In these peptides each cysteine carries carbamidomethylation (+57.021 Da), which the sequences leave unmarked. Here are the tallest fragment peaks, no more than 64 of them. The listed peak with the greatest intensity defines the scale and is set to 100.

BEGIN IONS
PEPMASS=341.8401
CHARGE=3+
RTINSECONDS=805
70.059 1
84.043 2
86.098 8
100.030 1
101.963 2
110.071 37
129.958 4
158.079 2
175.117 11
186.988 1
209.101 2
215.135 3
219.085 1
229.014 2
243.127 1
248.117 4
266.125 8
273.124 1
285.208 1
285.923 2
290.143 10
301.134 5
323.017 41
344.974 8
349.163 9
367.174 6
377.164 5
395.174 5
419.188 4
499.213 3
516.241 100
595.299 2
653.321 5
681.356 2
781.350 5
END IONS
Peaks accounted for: 84.043 [imm E-H2O], 86.098 [imm L/I], 110.071 [imm H], 175.117 [y1], 209.101 [int(AH)], 215.135 [a2], 243.127 [b2], 266.125 [int(GAH)], 273.124 [y2-NH3], 290.143 [y2], 419.188 [y3], 499.213 [y4-NH3], 516.241 [y4], 653.321 [y5], 781.350 [y7]
Best match: IEGAHPEDR
Probability: 99%
Mods: none
Chemical formula: C42H66N14O16
Theoretical neutral mass: 1022.4781 Da
Precursor mass error: +19.8 ppm
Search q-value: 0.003
Protein match: Desmoglein-4 (DSG4, Q86SJ6)
Residues: 683-691
Precursor neutral mass: 1022.498 Da
Order not shown by the fragments: I1-E2, G3-A4

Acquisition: Sample: Homo sapiens. Sample details: strain: HEK293; material: cells; genotype: untransfected (mock); extract: total protein extract, FLAG immunoprecipitate; method: nanoLC-MS/MS, LTQ Orbitrap XL, DDA CID. The digesting enzyme was trypsin. Precursor fragmentation: CID.